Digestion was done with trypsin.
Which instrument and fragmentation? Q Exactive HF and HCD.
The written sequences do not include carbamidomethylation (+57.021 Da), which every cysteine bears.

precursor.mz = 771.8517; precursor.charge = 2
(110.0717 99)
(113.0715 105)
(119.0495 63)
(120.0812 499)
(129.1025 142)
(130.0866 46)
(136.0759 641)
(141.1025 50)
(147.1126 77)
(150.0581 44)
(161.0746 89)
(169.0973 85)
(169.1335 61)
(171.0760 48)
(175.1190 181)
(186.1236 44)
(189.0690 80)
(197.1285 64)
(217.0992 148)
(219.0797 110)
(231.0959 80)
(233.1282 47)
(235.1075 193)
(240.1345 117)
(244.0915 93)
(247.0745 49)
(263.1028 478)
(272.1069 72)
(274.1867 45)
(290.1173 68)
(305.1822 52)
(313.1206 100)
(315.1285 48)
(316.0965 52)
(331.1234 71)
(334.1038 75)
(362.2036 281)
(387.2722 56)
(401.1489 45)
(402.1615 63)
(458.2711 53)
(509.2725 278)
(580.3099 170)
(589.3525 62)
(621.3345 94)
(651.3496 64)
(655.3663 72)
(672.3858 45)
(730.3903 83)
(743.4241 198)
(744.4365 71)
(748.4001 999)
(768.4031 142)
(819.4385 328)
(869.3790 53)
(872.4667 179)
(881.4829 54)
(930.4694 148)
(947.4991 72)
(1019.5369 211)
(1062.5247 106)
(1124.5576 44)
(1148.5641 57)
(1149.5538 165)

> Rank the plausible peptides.
1. FDMSDQAPAAFGGTK, probability 0.99

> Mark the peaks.
748.40 y8+ | 120.08 immonium F | 263.10 b2+ | 819.44 y9+ | 362.20 y4+ | 509.27 y5+ | 235.11 a2+ | 580.31 y6+ | 1149.55 y12+ | 930.47 y10-NH3+ | 129.10 y1-H2O+ | 240.13 int APA | 219.08 int MS | 1062.52 y11+ | 244.09 int DQ | 169.10 int AP | 730.39 y8-H2O+ | 147.11 y1+ | 947.50 y10+ | 331.12 int SDQ | 651.35 y7+ | 402.16 int SDQA | 305.18 y3+ | 141.10 int AP-CO | 247.07 int DM | 315.13 int DQA | 130.09 y1-NH3+

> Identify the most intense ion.
The peak at m/z 748.4001 belongs to y8+, i.e. the last 8 residues (PAAFGGTK), charge 1+.